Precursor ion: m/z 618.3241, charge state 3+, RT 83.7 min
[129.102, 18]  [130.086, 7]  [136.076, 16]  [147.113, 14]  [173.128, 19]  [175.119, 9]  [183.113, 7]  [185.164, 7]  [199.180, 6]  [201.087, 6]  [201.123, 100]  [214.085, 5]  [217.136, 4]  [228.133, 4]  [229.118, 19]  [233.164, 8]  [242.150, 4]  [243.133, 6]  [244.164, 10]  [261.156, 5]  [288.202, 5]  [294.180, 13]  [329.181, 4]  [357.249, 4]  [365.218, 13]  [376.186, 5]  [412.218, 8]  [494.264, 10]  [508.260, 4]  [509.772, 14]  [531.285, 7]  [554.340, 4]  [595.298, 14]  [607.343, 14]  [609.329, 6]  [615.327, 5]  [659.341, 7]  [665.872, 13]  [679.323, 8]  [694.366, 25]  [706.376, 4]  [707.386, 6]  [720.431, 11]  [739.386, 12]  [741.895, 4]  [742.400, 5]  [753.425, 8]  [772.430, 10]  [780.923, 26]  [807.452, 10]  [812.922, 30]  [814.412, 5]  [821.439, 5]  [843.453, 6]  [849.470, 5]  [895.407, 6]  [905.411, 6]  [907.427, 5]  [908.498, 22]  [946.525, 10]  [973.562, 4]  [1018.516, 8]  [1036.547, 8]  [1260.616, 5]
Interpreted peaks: 129.102 -> y1-H2O+; 130.086 -> y1-NH3+; 147.113 -> y1+; 183.113 -> y3++; 201.087 -> internal EA; 201.123 -> a2+; 229.118 -> b2+; 243.133 -> internal EL; 294.180 -> y2+; 365.218 -> y3+; 376.186 -> b3+; 494.264 -> y4+; 531.285 -> y9++; 607.343 -> y5+; 609.329 -> y10++; 665.872 -> y11++; 707.386 -> y12-CH4SO++; 720.431 -> y6+; 739.386 -> y12++; 780.923 -> y13-CH4SO++; 812.922 -> y13++; 849.470 -> y7+; 907.427 -> b7+; 946.525 -> y8+
Leading candidate: DLFM[Oxidation]LRDPELIEAFK, 99%
Modifications: oxidation on M4
Chemical formula: C85H133N19O25S
Bonds covered: 13 of 14

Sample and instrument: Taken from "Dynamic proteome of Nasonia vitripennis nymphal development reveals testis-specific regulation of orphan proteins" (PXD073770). Biological source: Nasonia vitripennis. For digestion, trypsin was used. MS used: Q Exactive HF.